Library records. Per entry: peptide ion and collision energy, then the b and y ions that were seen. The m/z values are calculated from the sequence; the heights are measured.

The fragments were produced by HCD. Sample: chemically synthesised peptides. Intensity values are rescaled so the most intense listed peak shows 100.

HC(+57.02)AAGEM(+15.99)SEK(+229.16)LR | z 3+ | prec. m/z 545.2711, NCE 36
```
175.12(46) = y1
288.20(4) = y2
298.10(100) = b2
323.23(17) = y3 2+
369.13(12) = b3
387.76(12) = y4 2+
431.27(10) = y5 2+
440.17(15) = b4
497.19(4) = b5
504.79(10) = y6 2+
597.82(10) = y8 2+
626.24(10) = b6
633.34(19) = y9 2+
645.46(4) = y3
668.86(60) = y10 2+
748.87(46) = y11 2+
861.54(6) = y5
```

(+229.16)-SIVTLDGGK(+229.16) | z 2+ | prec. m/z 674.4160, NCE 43
```
317.20(96) = b1
376.28(24) = y1
430.29(82) = b2
433.30(13) = y2
490.32(100) = y3
529.35(53) = b3
605.35(35) = y4
630.40(33) = b4
718.43(16) = y5
743.49(8) = b5
819.48(29) = y6
858.51(32) = b6
915.53(4) = b7
918.55(15) = y7
972.56(4) = b8
1031.63(6) = y8
```

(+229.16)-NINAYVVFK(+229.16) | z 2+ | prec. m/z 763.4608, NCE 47
```
344.21(100) = b1
376.28(26) = y1
457.30(22) = b2
523.34(19) = y2
571.34(41) = b3
622.41(8) = y3
642.38(27) = b4
721.48(3) = y4
805.44(16) = b5
884.54(1) = y5
904.51(4) = b6
```

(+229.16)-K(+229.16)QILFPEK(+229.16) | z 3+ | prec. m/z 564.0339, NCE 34
```
294.22(7) = b1 2+
301.69(23) = y3 2+
358.25(24) = b2 2+
375.22(6) = y4 2+
376.28(17) = y1
414.79(61) = b3 2+
471.33(100) = b4 2+
505.32(9) = y2
544.87(94) = b5 2+
587.43(3) = b1
602.37(84) = y3
657.91(5) = b7 2+
715.49(2) = b2
749.44(25) = y4
828.57(3) = b3
862.52(10) = y5
941.65(5) = b4
975.61(2) = y6
1088.72(5) = b5
```